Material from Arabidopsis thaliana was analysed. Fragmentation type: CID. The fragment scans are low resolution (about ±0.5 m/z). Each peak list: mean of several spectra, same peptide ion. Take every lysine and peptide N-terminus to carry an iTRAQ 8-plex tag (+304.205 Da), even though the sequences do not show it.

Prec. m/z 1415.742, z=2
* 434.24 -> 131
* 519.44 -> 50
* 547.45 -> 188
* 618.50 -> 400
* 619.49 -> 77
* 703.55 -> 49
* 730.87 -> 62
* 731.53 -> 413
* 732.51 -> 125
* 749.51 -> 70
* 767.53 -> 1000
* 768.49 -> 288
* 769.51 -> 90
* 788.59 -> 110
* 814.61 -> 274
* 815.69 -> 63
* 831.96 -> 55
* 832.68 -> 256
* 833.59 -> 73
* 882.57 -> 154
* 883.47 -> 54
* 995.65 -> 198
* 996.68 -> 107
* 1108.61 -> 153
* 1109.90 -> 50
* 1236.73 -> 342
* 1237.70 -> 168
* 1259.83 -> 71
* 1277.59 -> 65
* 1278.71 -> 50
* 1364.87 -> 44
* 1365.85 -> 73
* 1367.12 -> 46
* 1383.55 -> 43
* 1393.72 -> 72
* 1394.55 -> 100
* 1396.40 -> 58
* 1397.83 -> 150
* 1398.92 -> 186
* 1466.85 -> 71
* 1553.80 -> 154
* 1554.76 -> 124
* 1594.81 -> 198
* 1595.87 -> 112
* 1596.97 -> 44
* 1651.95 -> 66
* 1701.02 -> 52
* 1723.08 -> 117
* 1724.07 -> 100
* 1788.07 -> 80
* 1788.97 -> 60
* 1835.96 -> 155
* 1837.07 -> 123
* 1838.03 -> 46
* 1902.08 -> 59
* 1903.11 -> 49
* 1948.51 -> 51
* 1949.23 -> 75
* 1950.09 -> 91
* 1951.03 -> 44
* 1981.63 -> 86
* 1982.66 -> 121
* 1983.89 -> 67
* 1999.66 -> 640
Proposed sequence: ELAITPNSFSTEGAIIDSGTVFTR
ID confidence: confident, 99%
Alternative assignments: none
Modified residues: only the fixed ones | Matched intensity: 76% | Bonds covered: 17 of 23 | Protein: Aspartyl protease AED1 (AED1, Q9LEW3) | Position in protein: 329-352
Fragment ions: 767.53 is y7+; 882.57 is y8+; 995.65 is y9+; 1108.61 is y10+; 1236.73 is y12+; 1365.85 is y13+; 1466.85 is y14+; 1553.80 is y15+; 1701.02 is y16+; 1788.07 is y17+; 1902.08 is y18+; 434.24 is b1+; 547.45 is b2+; 618.50 is b3+; 731.53 is b4+; 832.68 is b5+; 1277.59 is b9+; 1364.87 is b10+; 1594.81 is b12+; 1651.95 is b13+; 1723.08 is b14+; 1835.96 is b15+; 1949.23 is b16+; 749.51 is y7-H2O+; 814.61 is b5-H2O+; 1259.83 is b9-H2O+; 519.44 is a2+; 703.55 is a4+; 619.49 is b3+ iso1; 732.51 is b4+ iso1; 768.49 is y7+ iso1; 815.69 is b5-H2O+ iso1; 833.59 is b5+ iso1; 883.47 is y8+ iso1; 996.68 is y9+ iso1; 1237.70 is y12+ iso1; 1278.71 is b9+ iso1; 1554.76 is y15+ iso1; 1595.87 is b12+ iso1; 1724.07 is b14+ iso1; 1788.97 is y17+ iso1; 1837.07 is b15+ iso1; 1903.11 is y18+ iso1; 1950.09 is b16+ iso1